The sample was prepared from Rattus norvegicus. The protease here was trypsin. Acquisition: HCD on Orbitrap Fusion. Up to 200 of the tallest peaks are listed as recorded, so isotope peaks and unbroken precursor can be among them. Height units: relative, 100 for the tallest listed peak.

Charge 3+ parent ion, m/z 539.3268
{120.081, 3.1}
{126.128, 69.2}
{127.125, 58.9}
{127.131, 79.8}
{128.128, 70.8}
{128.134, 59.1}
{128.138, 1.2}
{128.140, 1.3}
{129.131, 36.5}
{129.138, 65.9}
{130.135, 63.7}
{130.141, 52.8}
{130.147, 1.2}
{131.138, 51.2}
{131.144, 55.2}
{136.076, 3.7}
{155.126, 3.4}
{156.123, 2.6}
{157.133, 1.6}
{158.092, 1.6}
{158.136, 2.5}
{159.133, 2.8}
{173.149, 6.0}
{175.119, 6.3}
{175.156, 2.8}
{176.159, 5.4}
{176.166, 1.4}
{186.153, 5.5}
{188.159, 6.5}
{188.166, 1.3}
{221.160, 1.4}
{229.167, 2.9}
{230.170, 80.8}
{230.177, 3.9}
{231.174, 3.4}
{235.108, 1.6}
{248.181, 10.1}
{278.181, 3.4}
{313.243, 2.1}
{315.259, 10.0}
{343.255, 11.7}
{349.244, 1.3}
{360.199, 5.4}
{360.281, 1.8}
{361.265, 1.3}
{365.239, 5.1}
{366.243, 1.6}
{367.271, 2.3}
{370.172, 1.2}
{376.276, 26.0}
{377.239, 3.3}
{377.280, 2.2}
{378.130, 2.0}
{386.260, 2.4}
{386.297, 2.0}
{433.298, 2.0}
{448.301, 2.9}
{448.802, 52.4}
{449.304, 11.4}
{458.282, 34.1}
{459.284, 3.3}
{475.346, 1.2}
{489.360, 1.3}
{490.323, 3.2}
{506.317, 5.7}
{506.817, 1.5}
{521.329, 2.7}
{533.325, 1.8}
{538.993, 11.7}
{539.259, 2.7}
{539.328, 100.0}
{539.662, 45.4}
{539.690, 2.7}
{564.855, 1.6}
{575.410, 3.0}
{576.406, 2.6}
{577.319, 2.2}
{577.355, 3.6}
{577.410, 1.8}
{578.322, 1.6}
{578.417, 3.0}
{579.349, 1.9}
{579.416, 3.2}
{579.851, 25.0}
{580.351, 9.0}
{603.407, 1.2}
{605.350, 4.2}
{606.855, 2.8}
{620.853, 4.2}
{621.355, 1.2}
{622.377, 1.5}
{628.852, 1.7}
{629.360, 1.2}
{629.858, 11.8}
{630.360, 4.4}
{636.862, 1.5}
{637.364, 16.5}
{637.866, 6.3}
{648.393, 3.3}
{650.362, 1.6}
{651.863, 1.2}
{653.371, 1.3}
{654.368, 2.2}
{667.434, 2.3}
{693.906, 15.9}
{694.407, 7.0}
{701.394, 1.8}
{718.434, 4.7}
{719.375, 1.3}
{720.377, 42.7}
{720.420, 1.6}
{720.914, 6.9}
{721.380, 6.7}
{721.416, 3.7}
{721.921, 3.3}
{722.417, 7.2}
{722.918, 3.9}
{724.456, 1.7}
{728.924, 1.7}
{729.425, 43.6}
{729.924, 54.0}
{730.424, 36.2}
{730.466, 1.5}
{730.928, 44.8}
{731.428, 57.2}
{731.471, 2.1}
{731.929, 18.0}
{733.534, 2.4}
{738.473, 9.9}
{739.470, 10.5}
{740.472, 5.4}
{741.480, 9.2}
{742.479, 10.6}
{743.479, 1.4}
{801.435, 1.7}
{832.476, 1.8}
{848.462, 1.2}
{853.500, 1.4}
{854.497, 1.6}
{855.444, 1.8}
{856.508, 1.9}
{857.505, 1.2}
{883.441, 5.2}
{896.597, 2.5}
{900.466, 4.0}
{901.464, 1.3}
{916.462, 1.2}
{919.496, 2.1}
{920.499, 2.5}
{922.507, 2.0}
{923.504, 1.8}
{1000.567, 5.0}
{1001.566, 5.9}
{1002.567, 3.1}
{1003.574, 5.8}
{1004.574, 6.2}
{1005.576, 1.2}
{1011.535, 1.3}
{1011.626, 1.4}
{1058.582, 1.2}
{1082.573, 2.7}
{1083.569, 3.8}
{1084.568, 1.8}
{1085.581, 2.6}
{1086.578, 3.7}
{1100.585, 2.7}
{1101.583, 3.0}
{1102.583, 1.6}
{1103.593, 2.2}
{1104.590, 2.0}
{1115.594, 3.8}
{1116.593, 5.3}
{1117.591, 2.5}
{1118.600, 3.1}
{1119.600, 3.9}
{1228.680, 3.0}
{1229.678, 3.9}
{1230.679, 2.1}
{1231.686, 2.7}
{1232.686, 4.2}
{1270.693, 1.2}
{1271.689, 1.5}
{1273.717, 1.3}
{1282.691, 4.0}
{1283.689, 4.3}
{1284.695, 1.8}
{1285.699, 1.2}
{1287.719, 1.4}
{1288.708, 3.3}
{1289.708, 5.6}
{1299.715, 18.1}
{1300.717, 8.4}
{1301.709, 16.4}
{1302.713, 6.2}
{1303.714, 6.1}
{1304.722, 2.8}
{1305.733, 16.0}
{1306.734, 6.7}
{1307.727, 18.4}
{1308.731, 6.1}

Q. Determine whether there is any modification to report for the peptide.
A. Affirmative: a TMT 6/10/11-plex tag on the N-terminus, a TMT 6/10/11-plex tag on K6 and a TMT 6/10/11-plex tag on K7.

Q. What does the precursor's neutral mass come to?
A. Multiplying (m/z − 1.00728) by 3 gives a neutral mass of 1614.959 Da.

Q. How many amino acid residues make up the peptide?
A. 7 residues in total.

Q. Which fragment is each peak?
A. 120.081 immonium F, 126.128 reporter ion, 127.125 reporter ion, 127.131 reporter ion, 128.128 reporter ion, 128.134 reporter ion, 128.138 reporter ion, 128.140 reporter ion, 129.131 reporter ion, 129.138 reporter ion, 130.135 reporter ion, 130.141 reporter ion, 130.147 reporter ion, 131.138 reporter ion, 131.144 reporter ion, 136.076 immonium Y, 230.170 whole tag, 231.174 whole tag+i, 315.259 a1, 343.255 b1, 367.271 y2(2+), 376.276 y1, 377.280 y1+i, 378.130 internal-DFD, 448.802 y3(2+), 449.304 y3(2+)+i, 458.282 b2, 459.284 b2+i, 506.317 y4(2+), 506.817 y4(2+)+i, 533.325 precursor-H2O(3+), 539.328 precursor(3+), 539.662 precursor(3+)+i, 577.355 a3, 579.851 y5(2+), 580.351 y5(2+)+i, 605.350 b3, 620.853 b6(2+), 621.355 b6(2+)+i, 628.852 y6-NH3(2+), 637.364 y6(2+), 637.866 y6(2+)+i, 720.377 b4, 721.380 b4+i, 733.534 y2, 855.444 a5, 883.441 b5, 896.597 y3, 1011.626 y4, 1273.717 y6

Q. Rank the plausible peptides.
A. (+229.16)-LDFDYK(+229.16)K(+229.16), confident, 99%
Probable co-eluting peptide: (+229.16)-FLLDNAR/2 at m/z 539.32, with 175.119 y1, 360.199 y3, 490.323 b2, 603.407 b3, 701.394 y6, 718.434 b4, 832.476 b5